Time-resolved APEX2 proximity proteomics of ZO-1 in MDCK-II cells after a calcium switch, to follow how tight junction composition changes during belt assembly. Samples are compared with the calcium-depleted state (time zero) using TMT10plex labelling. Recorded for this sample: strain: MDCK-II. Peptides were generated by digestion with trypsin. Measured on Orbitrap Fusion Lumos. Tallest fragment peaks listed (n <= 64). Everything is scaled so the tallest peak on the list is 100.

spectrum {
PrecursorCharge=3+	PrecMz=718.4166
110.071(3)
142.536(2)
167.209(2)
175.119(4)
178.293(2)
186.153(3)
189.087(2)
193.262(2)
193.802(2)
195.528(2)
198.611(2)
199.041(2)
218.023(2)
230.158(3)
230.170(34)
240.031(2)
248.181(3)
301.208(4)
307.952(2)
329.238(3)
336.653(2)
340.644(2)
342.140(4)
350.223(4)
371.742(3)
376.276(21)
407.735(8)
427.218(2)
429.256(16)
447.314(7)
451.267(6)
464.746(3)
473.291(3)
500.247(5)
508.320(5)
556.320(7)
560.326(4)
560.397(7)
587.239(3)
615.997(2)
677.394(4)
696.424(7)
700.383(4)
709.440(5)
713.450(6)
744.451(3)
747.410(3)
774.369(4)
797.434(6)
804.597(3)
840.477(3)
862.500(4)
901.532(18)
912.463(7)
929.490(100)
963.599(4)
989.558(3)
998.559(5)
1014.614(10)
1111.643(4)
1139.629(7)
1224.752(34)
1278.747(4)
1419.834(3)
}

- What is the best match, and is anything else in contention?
  (+229.16)-AELRDDPIISTH(+15.99)LAK(+229.16)
Assignment confidence: fairly confident
Next best: none found

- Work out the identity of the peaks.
  * 110.07 = imm(H)
* 189.09 = int(ST)
* 230.17 = intact tag
* 301.21 = b1
* 342.14 = int(STH(+15.99))
* 350.22 = b4^2
* 376.28 = y1
* 407.74 = b5^2
* 447.31 = y2
* 451.27 = y6^2
* 500.25 = int(LRDD)
* 560.40 = y3
* 696.42 = y4-NH3
* 713.45 = y4
* 797.43 = b12^2
* 862.50 = y13^2
* 901.53 = y6
* 912.46 = b6-NH3
* 929.49 = b6
* 1014.61 = y7
* 1139.63 = b8
* 1224.75 = y9

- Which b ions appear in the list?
  b1, b4, b5, b6, b8 and b12.